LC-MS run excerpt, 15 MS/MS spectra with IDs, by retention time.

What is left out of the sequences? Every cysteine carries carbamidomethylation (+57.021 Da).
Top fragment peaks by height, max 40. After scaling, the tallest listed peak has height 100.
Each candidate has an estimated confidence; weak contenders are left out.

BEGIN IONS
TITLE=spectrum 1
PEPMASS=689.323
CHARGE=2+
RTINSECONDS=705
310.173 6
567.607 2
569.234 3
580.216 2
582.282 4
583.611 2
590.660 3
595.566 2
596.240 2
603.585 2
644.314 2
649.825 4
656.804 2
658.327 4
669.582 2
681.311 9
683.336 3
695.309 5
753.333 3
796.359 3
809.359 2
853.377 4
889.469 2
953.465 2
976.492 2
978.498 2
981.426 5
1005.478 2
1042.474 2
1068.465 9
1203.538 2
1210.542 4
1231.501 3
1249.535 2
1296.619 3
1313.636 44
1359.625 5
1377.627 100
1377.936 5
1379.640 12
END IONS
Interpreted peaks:
y(2): 310.173
y(5): 582.282
b(4): 596.240
b(5): 695.309
b(6): 796.359
b(7): 853.377
b(8): 981.426
b(9): 1068.465
parent: 1377.627
Match: RYEM(+15.99)VTGQSYK [fairly high]
Cleavages seen: 6 of 10; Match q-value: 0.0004

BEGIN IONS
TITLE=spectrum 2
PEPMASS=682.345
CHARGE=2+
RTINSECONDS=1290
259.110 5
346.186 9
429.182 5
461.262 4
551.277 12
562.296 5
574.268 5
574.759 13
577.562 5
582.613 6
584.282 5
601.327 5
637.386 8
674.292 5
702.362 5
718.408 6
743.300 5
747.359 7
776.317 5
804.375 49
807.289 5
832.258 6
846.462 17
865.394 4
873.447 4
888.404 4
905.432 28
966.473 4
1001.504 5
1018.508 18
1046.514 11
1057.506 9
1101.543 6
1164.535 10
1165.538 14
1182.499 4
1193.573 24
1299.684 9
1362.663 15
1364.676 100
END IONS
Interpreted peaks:
b(3): 346.186
y(11)-H2O^2+: 574.268
y(11)-NH3^2+: 574.759
y(7): 747.359
y(8): 804.375
y(9)-NH3: 888.404
y(9): 905.432
y(10)-NH3: 1001.504
y(10): 1018.508
y(11)-CH4SO: 1101.543
y(11): 1165.538
Match: VVM(+15.99)LTGDNQATAK [fairly high]
Cleavages seen: 5 of 12; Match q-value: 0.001

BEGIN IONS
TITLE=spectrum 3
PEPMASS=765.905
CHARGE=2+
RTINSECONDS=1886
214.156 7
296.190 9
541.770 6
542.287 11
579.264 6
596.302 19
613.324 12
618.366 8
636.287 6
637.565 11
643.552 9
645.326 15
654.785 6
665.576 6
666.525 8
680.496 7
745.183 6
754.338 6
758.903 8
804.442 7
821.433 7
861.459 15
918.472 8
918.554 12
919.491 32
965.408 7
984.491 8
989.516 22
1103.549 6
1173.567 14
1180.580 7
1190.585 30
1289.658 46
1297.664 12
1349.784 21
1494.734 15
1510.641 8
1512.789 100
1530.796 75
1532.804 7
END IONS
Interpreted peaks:
a(2): 214.156
b(5): 542.287
b(6)-NH3: 596.302
b(6): 613.324
y(6): 618.366
y(14)^2+: 645.326
y(8): 804.442
y(9): 861.459
y(10): 918.472
y(11): 989.516
y(12): 1103.549
y(13)-NH3: 1173.567
b(13)-H2O: 1180.580
y(13): 1190.585
y(14): 1289.658
b(14): 1297.664
parent: 1530.796
Match: QIVSNAGGEGSVVVSK [high]
Cleavages seen: 9 of 15; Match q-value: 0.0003

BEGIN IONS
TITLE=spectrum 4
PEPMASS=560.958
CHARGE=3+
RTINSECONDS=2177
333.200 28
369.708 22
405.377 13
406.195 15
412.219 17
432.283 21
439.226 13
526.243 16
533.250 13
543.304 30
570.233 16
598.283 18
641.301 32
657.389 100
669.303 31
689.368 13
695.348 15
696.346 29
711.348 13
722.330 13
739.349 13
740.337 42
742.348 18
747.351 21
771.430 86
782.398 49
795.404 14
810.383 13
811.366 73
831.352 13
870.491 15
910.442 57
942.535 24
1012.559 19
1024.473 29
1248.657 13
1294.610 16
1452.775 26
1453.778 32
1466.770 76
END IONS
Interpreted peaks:
b(8)^2+: 406.195
y(4): 432.283
internal VNPQ: 439.226
y(5)-NH3: 543.304
b(5): 570.233
a(6): 641.301
y(6): 657.389
b(6): 669.303
y(13)-H2O^2+: 689.368
b(7)-H2O: 722.330
b(7): 740.337
y(7): 771.430
b(8): 811.366
y(8): 870.491
b(9): 910.442
y(10): 1012.559
b(10): 1024.473
y(14): 1466.770
Match: DVAM(+15.99)HVAAVNPQVVSK [high]
Cleavages seen: 8 of 15; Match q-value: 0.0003

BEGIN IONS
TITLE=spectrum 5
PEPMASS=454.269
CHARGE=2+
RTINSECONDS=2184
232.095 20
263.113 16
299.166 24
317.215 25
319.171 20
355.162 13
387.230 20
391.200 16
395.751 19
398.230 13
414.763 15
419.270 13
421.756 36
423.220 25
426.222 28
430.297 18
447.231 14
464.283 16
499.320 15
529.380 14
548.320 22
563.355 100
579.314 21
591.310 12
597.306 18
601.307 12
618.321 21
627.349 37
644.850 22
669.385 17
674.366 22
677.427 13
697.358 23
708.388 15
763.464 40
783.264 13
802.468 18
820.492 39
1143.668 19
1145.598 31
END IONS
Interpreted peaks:
b(3): 232.095
y(3): 317.215
y(4): 464.283
y(5): 563.355
b(6): 591.310
y(7): 763.464
y(8)-H2O: 802.468
y(8): 820.492
Match: SGSLVFVAK [high]
Cleavages seen: 6 of 8; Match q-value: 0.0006

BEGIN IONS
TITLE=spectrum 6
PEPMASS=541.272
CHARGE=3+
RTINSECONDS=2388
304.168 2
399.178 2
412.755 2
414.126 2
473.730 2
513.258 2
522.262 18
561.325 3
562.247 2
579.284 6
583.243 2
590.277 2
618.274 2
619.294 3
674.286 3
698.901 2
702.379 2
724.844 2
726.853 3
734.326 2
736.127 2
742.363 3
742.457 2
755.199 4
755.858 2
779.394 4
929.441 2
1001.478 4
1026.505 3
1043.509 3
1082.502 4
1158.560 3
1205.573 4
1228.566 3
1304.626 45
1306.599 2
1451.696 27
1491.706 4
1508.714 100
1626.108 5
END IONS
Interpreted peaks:
y(8)^2+: 473.730
y(9)-H2O^2+: 513.258
y(9)^2+: 522.262
b(5): 579.284
y(5): 618.274
y(8)-NH3: 929.441
y(9)-NH3: 1026.505
y(9): 1043.509
y(11): 1304.626
y(12): 1451.696
y(13)-NH3: 1491.706
y(13): 1508.714
Match: IGFFNPTARGQEER [fairly high]
Cleavages seen: 6 of 13; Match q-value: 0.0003

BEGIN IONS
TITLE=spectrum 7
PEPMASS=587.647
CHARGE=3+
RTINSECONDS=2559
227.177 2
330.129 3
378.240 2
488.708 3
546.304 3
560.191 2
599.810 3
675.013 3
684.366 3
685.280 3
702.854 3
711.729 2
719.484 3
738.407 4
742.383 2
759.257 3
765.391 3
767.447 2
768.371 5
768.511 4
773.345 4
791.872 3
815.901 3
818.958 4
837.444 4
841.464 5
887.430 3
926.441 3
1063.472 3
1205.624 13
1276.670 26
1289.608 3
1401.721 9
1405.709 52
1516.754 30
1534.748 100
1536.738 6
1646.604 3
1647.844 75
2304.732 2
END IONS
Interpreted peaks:
b(2): 227.177
internal EEA: 330.129
y(9)^2+: 546.304
y(6)-NH3: 684.366
y(14)-NH3^2+: 815.901
b(8)-NH3: 887.430
y(10): 1205.624
y(11): 1276.670
y(12): 1405.709
y(13)-H2O: 1516.754
y(13): 1534.748
y(14): 1647.844
Match: ILEEANAYREQVVAR [fairly high]
Cleavages seen: 6 of 14; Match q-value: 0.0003

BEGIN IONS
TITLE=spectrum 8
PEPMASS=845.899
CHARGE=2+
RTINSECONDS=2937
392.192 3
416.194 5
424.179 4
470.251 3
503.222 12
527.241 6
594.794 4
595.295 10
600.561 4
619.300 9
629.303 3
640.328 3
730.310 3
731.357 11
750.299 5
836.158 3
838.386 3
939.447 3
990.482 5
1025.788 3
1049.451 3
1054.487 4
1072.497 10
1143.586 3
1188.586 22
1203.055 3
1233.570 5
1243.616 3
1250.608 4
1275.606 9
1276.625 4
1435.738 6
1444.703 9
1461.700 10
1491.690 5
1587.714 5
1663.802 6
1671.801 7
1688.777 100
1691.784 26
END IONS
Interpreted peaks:
b(3): 416.194
b(4): 503.222
y(11)^2+: 594.794
y(5): 619.300
y(12)-H2O^2+: 629.303
y(13)^2+: 731.357
y(9): 990.482
b(10)-H2O: 1054.487
b(10): 1072.497
y(11): 1188.586
y(12): 1275.606
y(13)-NH3: 1444.703
y(13): 1461.700
Match: TQWSPTGTNVPDYPK [fairly high]
Cleavages seen: 5 of 14; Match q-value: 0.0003

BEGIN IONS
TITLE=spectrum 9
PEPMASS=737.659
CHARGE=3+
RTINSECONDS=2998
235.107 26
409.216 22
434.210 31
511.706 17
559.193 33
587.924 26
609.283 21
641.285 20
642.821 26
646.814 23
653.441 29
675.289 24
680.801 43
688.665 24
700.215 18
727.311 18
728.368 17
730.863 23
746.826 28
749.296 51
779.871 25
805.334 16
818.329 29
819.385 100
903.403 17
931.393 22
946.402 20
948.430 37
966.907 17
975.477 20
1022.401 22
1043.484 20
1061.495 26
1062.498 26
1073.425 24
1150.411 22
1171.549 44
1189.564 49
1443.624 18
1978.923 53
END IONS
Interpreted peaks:
y(11)-H2O^2+: 642.821
b(7): 749.296
y(7): 819.385
y(8)-NH3: 931.393
y(8): 948.430
y(17)-H2O^2+: 966.907
b(9): 1022.401
y(9)-H2O: 1043.484
y(9): 1061.495
y(9) 13C: 1062.498
y(10)-H2O: 1171.549
y(10): 1189.564
Match: M(+15.99)IEAGACCIQIENQVSDEK [fairly high]
Cleavages seen: 5 of 18; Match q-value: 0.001

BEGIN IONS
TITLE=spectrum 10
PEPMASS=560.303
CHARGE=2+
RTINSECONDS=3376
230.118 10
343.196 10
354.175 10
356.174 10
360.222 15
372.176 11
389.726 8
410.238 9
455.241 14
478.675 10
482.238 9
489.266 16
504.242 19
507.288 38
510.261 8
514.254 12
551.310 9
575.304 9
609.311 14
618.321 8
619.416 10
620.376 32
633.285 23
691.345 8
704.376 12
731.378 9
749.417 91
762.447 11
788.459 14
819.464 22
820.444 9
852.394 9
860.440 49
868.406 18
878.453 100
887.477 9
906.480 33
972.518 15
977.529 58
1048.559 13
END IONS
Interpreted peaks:
y(3)-NH3: 343.196
y(3): 360.222
internal EEL: 372.176
y(8)^2+: 489.266
internal ELFN: 504.242
y(4): 507.288
y(5): 620.376
y(6): 749.417
y(7)-H2O: 860.440
y(7): 878.453
y(8): 977.529
y(9): 1048.559
Match: AAVEELFNVK [high]
Cleavages seen: 7 of 9; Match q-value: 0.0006

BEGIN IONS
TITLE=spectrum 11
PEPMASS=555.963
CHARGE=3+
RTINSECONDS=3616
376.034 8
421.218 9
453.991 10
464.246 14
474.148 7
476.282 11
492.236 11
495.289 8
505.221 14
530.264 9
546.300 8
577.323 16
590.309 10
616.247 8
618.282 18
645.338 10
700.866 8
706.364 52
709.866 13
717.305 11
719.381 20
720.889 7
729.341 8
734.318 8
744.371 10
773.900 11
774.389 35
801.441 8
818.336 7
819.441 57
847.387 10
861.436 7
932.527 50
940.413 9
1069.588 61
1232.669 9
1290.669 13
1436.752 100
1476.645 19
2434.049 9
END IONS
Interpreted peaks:
y(4): 464.246
y(5): 577.323
y(11)^2+: 645.338
y(6): 706.364
y(12)-H2O^2+: 709.866
b(6)-NH3: 717.305
b(6): 734.318
b(13)^2+: 773.900
y(13)-NH3^2+: 774.389
y(7)-H2O: 801.441
y(7): 819.441
b(7): 847.387
y(8): 932.527
y(9): 1069.588
y(10): 1232.669
y(12): 1436.752
Match: TQFGYHLLEITSRT [fairly high]
Cleavages seen: 10 of 13; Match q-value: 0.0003

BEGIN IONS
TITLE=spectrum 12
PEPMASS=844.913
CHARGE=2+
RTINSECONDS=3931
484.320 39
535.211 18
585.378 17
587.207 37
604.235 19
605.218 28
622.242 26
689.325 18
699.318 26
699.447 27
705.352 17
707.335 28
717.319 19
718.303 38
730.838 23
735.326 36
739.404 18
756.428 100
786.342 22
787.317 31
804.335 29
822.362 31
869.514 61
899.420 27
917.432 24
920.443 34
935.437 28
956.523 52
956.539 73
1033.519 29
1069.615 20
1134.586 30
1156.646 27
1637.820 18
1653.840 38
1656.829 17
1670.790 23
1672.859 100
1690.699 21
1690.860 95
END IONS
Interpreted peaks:
y(6): 705.352
y(8): 920.443
y(9): 1033.519
y(10): 1134.586
Match: VEYYTIQSGDSLWK [fairly high]
Cleavages seen: 4 of 13; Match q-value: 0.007

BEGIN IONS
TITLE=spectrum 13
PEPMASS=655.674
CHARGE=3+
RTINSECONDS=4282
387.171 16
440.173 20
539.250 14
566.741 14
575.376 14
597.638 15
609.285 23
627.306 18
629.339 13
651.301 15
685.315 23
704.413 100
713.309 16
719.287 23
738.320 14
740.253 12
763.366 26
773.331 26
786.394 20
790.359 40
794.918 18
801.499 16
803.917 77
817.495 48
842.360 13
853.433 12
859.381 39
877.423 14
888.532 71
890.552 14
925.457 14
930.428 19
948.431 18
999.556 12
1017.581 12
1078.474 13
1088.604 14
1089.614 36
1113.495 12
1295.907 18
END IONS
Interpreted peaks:
y(5): 575.376
b(7)-H2O: 609.285
b(7): 627.306
y(6): 704.413
b(8)-NH3: 773.331
b(8): 790.359
y(15)-H2O^2+: 794.918
y(15)^2+: 803.917
y(7): 817.495
b(9)-H2O: 859.381
y(8): 888.532
b(10)-H2O: 930.428
b(10): 948.431
y(9)-H2O: 999.556
y(9): 1017.581
y(10): 1088.604
Match: LSGTPGNYSAEAIETITLK [high]
Cleavages seen: 9 of 18; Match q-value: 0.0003

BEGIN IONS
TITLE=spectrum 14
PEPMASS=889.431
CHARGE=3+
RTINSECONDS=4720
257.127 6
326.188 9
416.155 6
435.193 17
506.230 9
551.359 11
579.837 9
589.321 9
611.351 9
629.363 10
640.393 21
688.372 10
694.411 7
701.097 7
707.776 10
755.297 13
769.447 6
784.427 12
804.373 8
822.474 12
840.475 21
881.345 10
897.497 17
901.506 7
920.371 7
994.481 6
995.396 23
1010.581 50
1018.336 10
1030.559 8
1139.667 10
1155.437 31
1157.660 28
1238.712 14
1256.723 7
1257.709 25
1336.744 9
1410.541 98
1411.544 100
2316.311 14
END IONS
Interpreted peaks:
internal PSAC: 416.155
y(3): 435.193
y(4): 506.230
b(5)-H2O: 551.359
b(6): 640.393
y(15)^2+: 755.297
b(7): 769.447
b(8)-H2O: 822.474
b(8): 840.475
y(8): 881.345
b(9): 897.497
y(9)-H2O: 920.371
y(10): 995.396
b(10): 1010.581
b(11)-H2O: 1139.667
y(11): 1155.437
b(11): 1157.660
b(12)-H2O: 1238.712
b(12): 1256.723
b(13)-NH3: 1336.744
y(14): 1410.541
y(14) 13C: 1411.544
Match: LLQTLAEAGIFVPSACGGGGTCAQCK [fairly high]
Cleavages seen: 12 of 25; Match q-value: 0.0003

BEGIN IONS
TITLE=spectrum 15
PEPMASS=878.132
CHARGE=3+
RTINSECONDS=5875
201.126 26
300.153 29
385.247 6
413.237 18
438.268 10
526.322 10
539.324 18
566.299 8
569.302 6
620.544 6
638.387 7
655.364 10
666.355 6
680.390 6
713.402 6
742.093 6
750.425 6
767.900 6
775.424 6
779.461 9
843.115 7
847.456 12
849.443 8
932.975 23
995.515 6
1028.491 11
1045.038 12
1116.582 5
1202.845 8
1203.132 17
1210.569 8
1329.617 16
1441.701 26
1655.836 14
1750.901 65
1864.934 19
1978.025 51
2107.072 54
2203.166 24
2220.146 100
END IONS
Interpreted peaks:
b(3): 300.153
b(4): 413.237
internal INPL: 438.268
b(5): 526.322
b(6): 655.364
b(7)-H2O: 750.425
y(17)^2+: 932.975
y(19)-H2O^2+: 1045.038
y(13): 1441.701
y(16): 1750.901
y(17): 1864.934
y(18): 1978.025
y(19): 2107.072
y(20): 2220.146
Match: DLALLEINPLVITEAGNLHCLDAK [fairly high]
Cleavages seen: 7 of 23; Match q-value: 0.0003

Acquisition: Enzyme used for proteolysis: trypsin. Run on timsTOF Pro.